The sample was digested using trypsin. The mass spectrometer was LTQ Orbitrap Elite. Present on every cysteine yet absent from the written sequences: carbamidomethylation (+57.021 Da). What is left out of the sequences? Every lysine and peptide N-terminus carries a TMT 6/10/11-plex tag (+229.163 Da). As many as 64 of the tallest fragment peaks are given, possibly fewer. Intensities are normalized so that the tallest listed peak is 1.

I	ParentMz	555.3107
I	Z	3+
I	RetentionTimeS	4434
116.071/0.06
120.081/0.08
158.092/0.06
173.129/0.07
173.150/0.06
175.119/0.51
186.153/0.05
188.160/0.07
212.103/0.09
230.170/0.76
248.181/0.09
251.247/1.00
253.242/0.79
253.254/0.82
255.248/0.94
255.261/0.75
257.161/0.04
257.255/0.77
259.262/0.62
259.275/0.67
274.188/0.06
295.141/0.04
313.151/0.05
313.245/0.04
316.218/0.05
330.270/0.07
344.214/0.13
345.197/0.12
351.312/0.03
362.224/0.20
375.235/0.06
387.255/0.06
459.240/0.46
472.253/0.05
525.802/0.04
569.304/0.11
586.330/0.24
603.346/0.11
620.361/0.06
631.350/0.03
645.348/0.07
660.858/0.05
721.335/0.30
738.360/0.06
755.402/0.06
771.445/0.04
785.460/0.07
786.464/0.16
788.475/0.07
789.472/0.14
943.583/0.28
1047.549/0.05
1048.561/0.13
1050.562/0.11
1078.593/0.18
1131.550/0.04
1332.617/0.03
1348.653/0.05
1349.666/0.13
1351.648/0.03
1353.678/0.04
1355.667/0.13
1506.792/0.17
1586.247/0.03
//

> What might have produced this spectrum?
NN[Deamidated]FDKPNTVR (fairly high, 95%); alternatively N[Deamidated]NFDKPNTVR (very low, 5%)
Same sequence; the site is what is uncertain.

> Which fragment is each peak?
{"imm. F": 120.081, "y1-NH3": 158.092, "y1": 175.119, "whole tag": 230.170, "y2-NH3": 257.161, "y2": 274.188, "int(PNT-H2O)": 295.141, "int(PNT)": 313.151, "a1": 316.218, "b1": 344.214, "y3": 375.235, "b2": 459.240, "y4-NH3": 472.253, "y5-NH3": 569.304, "y5": 586.330, "y8^2": 603.346, "int(FDK)": 620.361, "b7^2": 645.348, "y9^2": 660.858, "b4": 721.335, "y6": 943.583, "b5": 1078.593}

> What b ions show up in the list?
b1, b2, b4, b5 and b7.

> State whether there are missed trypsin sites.
None present.

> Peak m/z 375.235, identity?
At m/z 375.235 the ion is y3, which denotes the last 3 residues (TVR), charge 1+.